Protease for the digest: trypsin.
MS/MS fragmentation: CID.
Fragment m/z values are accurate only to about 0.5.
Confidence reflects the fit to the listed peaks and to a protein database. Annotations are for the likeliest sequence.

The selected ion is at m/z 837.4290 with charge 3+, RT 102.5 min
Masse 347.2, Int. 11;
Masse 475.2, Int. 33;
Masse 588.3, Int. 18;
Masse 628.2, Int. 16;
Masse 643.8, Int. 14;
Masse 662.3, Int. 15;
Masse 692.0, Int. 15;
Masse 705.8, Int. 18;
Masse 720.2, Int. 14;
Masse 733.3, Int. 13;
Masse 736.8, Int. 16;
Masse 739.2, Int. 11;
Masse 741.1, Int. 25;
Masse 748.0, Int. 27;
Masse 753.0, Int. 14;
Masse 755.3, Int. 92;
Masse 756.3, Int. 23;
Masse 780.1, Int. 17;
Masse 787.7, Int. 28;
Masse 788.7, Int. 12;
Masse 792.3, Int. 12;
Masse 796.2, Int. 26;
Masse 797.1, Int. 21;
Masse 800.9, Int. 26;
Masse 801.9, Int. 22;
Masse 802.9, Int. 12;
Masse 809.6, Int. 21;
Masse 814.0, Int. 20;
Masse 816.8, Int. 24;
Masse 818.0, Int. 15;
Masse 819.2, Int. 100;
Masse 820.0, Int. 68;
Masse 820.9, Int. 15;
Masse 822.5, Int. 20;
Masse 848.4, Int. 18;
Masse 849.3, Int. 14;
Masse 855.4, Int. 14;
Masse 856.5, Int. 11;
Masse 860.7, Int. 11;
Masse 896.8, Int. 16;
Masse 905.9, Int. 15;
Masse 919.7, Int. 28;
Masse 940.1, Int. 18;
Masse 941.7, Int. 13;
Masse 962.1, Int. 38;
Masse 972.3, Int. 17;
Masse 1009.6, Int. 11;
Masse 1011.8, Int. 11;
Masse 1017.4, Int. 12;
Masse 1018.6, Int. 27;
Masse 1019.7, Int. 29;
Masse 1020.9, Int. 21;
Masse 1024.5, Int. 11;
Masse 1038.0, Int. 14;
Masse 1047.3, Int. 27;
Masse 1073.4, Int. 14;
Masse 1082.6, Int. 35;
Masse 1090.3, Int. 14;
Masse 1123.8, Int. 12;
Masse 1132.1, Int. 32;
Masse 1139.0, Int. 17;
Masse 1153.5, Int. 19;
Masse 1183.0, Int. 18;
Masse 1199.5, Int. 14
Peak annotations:
y3 347.2
y5 475.2
y6 588.3
y8 848.4
y11 1153.5
y21^2 1019.7
b9 819.2
b13 1199.5
b14^2 643.8
b16^2 753.0
b17^2 796.2
b20^2 962.1
b21^2 1018.6
b23^2 1082.6
b24^2 1139.0
b9 M+1 820.0
Peptide candidates: {"NAESAGDSSPVALSAFSAFLLGAISK": "90%"}
PTMs: none
Chemical formula: C111H176N28O38
Monoisotopic mass: 2509.2700 Da
Share of listed intensity explained: 35%
Neutral mass: 2509.265 Da